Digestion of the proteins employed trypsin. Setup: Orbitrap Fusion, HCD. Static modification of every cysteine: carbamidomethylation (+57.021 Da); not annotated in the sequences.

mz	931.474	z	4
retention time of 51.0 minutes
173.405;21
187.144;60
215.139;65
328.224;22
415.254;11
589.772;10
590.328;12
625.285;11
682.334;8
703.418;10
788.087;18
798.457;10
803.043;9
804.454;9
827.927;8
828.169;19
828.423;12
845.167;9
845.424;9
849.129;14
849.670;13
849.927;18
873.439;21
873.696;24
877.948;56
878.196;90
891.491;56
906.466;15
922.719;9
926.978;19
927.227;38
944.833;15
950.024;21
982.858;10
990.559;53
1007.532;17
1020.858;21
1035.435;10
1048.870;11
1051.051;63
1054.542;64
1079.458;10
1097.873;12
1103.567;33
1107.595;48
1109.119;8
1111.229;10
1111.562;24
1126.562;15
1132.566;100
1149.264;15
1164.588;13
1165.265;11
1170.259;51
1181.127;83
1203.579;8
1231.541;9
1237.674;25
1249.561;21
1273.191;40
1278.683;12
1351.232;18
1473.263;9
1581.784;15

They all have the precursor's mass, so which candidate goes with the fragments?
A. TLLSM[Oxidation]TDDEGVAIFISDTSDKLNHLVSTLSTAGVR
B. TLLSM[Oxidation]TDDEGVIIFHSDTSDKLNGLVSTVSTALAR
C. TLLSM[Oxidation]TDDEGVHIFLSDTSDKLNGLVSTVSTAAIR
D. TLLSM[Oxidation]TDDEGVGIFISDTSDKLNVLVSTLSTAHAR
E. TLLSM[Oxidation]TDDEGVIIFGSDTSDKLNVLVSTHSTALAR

Answer: A
Series b and y, matched ions: 24 for A, 13 for B, 13 for C, 13 for D and 13 for E.

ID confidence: confident, 99%
Assigned peaks: y6+ at 590.328, y7+ at 703.418, y8+ at 804.454, y9+ at 891.491, y10+ at 990.559, y18++ at 950.024, y19++ at 1007.532, y20++ at 1051.051, y21++ at 1107.595, y22++ at 1181.127, y23++ at 1237.674, y24++ at 1273.191, y24+++ at 849.129, y26++ at 1351.232, y28++ at 1473.263, y29+++ at 1020.858, y30+++ at 1054.542, y32+++ at 1132.566, y32++++ at 849.670, y33+++ at 1170.259, y33++++ at 877.948, b2+ at 215.139, b3+ at 328.224, b4+ at 415.254, b10+ at 1079.458, b12+ at 1249.561, b12-H2O+ at 1231.541, a2+ at 187.144, prec-H2O++++ at 926.978, prec-NH3++++ at 927.227, y32++++ M+1 at 849.927, y33++++ M+1 at 878.196